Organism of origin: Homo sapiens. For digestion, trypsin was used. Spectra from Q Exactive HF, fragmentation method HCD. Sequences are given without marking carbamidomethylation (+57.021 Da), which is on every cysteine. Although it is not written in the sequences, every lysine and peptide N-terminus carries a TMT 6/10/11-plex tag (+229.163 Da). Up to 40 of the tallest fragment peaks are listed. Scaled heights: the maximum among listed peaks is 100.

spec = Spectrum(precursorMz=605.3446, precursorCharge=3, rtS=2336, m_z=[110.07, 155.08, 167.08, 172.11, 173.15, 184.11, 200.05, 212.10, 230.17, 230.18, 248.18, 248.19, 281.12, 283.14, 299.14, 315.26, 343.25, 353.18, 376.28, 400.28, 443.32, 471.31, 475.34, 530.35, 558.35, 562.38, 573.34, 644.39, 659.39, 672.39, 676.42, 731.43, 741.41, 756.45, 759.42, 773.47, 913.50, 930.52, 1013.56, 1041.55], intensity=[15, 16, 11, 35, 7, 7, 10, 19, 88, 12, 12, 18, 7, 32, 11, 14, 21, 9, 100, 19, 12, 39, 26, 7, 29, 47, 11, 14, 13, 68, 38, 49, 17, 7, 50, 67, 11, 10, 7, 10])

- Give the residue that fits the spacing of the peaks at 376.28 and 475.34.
  A difference of 99.06 is observed; it matches valine (V), residue mass 99.07.

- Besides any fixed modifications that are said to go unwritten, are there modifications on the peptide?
  The answer is no.

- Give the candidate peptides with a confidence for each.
  LGASNSPGQPNSVK
Assignment confidence: firm, 99%

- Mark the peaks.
  - internal-PG, 155.08
- internal-PN-CO, 184.11
- internal-PN, 212.10
- cleaved tag, 230.17
- internal-NSP-H2O, 281.12
- internal-PGQ, 283.14
- internal-NSP, 299.14
- a1, 315.26
- b1, 343.25
- y1, 376.28
- b2, 400.28
- a3, 443.32
- b3, 471.31
- y2, 475.34
- a4, 530.35
- b4, 558.35
- y3, 562.38
- a5, 644.39
- y4-NH3, 659.39
- b5, 672.39
- y4, 676.42
- a6, 731.43
- b6-H2O, 741.41
- y5-NH3, 756.45
- b6, 759.42
- y5, 773.47
- b8, 913.50
- a9, 1013.56
- b9, 1041.55

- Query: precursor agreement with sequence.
  The computed m/z is 605.3439; the error is therefore +1.1 ppm.

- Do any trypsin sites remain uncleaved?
  No.

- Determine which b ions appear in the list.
  b1, b2, b3, b4, b5, b6, b8 and b9.

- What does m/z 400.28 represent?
  The peak at m/z 400.28 is b2: the first 2 residues (LG), charge 1+.